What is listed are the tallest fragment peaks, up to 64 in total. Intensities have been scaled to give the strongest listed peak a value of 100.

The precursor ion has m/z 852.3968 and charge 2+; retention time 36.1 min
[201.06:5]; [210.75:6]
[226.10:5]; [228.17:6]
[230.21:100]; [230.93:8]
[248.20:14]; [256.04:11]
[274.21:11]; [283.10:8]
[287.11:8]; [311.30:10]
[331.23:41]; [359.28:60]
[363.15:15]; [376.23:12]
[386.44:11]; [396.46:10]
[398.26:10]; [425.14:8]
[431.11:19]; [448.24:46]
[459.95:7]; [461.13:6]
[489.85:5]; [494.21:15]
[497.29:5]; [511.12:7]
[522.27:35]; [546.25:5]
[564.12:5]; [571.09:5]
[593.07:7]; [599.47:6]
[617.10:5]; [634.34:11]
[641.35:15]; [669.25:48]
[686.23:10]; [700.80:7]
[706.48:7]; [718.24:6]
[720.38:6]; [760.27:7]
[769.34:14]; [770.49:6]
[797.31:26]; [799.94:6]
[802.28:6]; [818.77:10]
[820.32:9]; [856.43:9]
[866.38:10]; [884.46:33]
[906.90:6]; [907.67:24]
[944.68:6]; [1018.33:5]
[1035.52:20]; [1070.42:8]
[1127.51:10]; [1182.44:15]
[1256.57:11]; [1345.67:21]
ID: (+229.16)-EYFQSWGESGER
Posterior probability: 99%
PTMs: a TMT 6/10/11-plex tag on the N-terminus
Molecular formula: C73[13C]4H107N18[15N]O25
Theoretical neutral mass: 1702.7790 Da
Mass error: +0.0 ppm
Explained intensity: 54%
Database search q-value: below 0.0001
Order not fixed by the main ion series: S9-R12
Annotation: {"y(2)-NH3": 287.11, "a(1)": 331.23, "b(1)": 359.28, "y(4)-NH3": 431.11, "y(4)": 448.24, "a(2)": 494.21, "b(2)": 522.27, "y(6)": 634.34, "a(3)": 641.35, "b(3)": 669.25, "a(4)": 769.34, "b(4)": 797.31, "y(7)-H2O": 802.28, "y(7)": 820.32, "a(5)": 856.43, "b(5)-H2O": 866.38, "b(5)": 884.46, "y(9)": 1035.52, "b(6)": 1070.42, "b(7)": 1127.51, "y(10)": 1182.44, "b(8)": 1256.57, "y(11)": 1345.67}

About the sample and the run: The sample was taken from Mus musculus. The digesting enzyme was trypsin. The instrument in this experiment was Orbitrap Eclipse. MS2 resolution: low (0.5 m/z tolerance).